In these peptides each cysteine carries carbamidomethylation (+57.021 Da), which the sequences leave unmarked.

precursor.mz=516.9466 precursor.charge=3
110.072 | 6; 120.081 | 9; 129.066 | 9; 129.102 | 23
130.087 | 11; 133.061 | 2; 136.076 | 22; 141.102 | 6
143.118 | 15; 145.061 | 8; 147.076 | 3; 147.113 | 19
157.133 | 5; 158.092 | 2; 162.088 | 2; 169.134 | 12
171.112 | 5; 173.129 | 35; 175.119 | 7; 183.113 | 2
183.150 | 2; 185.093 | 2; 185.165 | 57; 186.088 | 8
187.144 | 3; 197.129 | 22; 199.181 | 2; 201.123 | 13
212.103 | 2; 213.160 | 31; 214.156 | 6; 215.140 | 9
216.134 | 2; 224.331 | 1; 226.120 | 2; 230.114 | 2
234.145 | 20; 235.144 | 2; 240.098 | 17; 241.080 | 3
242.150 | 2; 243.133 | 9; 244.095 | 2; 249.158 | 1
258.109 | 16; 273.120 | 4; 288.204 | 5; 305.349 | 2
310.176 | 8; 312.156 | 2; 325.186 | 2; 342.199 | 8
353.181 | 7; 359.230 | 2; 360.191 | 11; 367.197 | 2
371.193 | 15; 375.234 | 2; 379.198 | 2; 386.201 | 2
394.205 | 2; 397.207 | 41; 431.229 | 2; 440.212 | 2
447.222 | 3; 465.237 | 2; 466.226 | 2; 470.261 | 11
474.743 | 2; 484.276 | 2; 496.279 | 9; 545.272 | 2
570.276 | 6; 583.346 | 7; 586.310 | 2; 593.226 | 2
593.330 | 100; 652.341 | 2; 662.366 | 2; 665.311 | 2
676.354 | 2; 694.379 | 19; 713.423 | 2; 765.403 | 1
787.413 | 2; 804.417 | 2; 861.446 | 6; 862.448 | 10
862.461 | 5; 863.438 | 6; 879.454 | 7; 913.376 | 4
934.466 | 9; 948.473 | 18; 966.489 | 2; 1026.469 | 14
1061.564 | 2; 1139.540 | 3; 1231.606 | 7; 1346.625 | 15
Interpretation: VLEQLSGQTPVYSK
Confidence: near certain
Modifications: none; Theoretical neutral mass: 1547.8195 Da; Share of listed intensity explained: 74%; Bonds covered: 11 of 13; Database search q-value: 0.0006; Protein's organism: Verticillium dahliae; Observed mass: 1547.818 Da; Order not shown by the fragments: V1-L2, G7-Q8
Marked peaks:
147.113  y1 +K
234.145  y2 +S
397.207  y3 +Y
496.279  y4 +V
593.330  y5 +P
694.379  y6 +T
879.454  y8 +GQ
966.489  y9 +S
213.160  b2 +VL
342.199  b3 +E
470.261  b4 +Q
583.346  b5 +L
129.102  y1-H2O
130.087  y1-NH3
216.134  y2-H2O
379.198  y3-H2O
861.446  y8-H2O
431.229  y8-H2O^2
948.473  y9-H2O
474.743  y9-H2O^2
1061.564  y10-H2O
185.165  a2
145.061  int(SG)
158.092  int(GQ-CO)
169.134  int(PV-CO)
173.129  int(LS-CO)
183.113  int(LS-H2O)
186.088  int(GQ)
197.129  int(PV)
201.123  int(LS)
212.103  int(QT-H2O)
214.156  int(QL-CO)
215.140  int(LE-CO)
230.114  int(QT)
240.098  int(EQ-H2O)
242.150  int(QL)
243.133  int(LE)
258.109  int(EQ)
273.120  int(SGQ)
353.181  int(LEQ-H2O)
360.191  int(PVY)
371.193  int(LEQ)
386.201  int(QLSG)
447.222  int(PVYS)
484.276  int(LEQL)
136.076  immonium Y

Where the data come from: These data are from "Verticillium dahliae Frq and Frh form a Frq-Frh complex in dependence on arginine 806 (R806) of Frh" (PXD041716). Sampled organism(s): Verticillium dahliae JR2. The sample: strain: JR2; material: mycelium; medium: simulated xylem medium; time: 2 days; extract: GFP pull-down eluate. enzyme=trypsin. The instrument used was Q Exactive HF. Fragments with a clear isotope pattern were recalculated as singly charged ions.